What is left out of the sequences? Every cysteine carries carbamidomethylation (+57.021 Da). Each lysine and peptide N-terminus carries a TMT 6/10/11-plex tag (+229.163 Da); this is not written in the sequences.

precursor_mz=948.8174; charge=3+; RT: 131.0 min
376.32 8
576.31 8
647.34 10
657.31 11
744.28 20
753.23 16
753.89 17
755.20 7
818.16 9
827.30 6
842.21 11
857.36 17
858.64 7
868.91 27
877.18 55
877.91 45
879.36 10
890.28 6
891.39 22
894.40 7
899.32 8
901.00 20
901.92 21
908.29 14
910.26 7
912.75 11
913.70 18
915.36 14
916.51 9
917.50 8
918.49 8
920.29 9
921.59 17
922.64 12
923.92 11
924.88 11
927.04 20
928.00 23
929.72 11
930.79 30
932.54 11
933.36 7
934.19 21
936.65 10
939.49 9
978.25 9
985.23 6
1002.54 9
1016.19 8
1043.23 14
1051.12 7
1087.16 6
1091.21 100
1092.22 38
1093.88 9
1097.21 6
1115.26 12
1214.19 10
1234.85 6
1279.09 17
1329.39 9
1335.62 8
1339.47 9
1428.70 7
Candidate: NFDENEIPQENGNASVISQQIIR
Probability correct: 90%
Mods: only the fixed ones
Precursor error: +1.8 ppm
Share of listed intensity explained: 34%
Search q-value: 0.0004
From protein: Vasculin (GPBP1, Q86WP2)
Position in protein: 346-368
Protein's organism: Homo sapiens
Measured neutral mass: 2843.430 Da
Order not shown by the fragments: N1-E6, P8-A14, S15-V16, Q19-I21
Peak labels: 657.31: y5; 744.28: y6 +S; 857.36: y7 +I; 1043.23: y9 +SV; 877.18: y16²⁺; 934.19: y17²⁺ +I; 978.25: b6; 1091.21: b7 +I; 1051.12: b17²⁺; 1279.09: b21²⁺; 1335.62: b22²⁺ +I; 985.23: b16-H2O²⁺; 1092.22: b7 13C

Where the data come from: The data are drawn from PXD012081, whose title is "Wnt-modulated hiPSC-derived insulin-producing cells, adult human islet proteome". The sample was prepared from Homo sapiens. Sample details: run type: fraction series; material: hiPSC-derived pancreatic endocrine cells and adult pancreatic islets (mixed in TMT pool); extract: basic pH reversed-phase peptide fraction. Enzyme used for proteolysis: trypsin. Which instrument and fragmentation? Orbitrap Fusion and CID. MS2 resolution: low (0.5 m/z tolerance).